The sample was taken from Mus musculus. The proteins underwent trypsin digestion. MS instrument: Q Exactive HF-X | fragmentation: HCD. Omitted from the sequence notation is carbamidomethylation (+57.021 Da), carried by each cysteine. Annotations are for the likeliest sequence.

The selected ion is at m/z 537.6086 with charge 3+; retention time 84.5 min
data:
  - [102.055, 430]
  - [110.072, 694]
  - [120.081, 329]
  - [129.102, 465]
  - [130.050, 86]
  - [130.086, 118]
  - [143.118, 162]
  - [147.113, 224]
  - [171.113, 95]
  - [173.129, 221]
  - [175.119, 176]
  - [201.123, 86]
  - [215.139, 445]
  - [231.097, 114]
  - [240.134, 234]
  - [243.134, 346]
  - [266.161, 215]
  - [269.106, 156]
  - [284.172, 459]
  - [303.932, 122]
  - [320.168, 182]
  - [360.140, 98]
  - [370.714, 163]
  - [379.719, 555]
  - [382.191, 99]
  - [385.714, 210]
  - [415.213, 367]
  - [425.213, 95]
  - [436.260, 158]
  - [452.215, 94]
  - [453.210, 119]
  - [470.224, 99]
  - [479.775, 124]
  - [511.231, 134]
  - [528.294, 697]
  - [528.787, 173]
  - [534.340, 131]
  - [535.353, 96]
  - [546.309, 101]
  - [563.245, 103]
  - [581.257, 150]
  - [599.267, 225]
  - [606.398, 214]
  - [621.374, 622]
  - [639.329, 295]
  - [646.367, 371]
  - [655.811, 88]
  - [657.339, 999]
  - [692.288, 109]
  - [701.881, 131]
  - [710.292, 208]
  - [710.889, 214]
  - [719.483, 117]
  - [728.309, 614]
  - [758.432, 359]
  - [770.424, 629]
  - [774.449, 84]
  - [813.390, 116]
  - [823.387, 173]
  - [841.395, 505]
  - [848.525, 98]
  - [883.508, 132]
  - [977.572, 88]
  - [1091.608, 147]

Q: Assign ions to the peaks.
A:
- 102.055: immonium E
- 110.072: immonium H
- 129.102: y1-H2O
- 130.086: y1-NH3
- 147.113: y1
- 215.139: internal EL-CO
- 231.097: internal TE
- 240.134: b2
- 243.134: internal EL
- 266.161: y2-H2O
- 269.106: internal MH
- 284.172: y2
- 320.168: y5-H2O++
- 360.140: internal TEE
- 382.191: internal IMH
- 385.714: y6++
- 415.213: y3
- 452.215: b4-H2O
- 470.224: b4
- 511.231: internal EIMH
- 528.294: y4
- 581.257: b5-H2O
- 599.267: b5
- 639.329: y5-H2O
- 655.811: b11-NH3++
- 657.339: y5
- 728.309: b6
- 770.424: y6
- 823.387: b7-H2O
- 841.395: b7
- 883.508: y7

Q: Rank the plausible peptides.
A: [-17.0265]-QKTEEELLEIMHK (secure)

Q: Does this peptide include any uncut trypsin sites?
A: 1, after K2.

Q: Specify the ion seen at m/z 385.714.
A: At m/z 385.714 the ion is y6++, which denotes the last 6 residues (LEIMHK), charge 2+.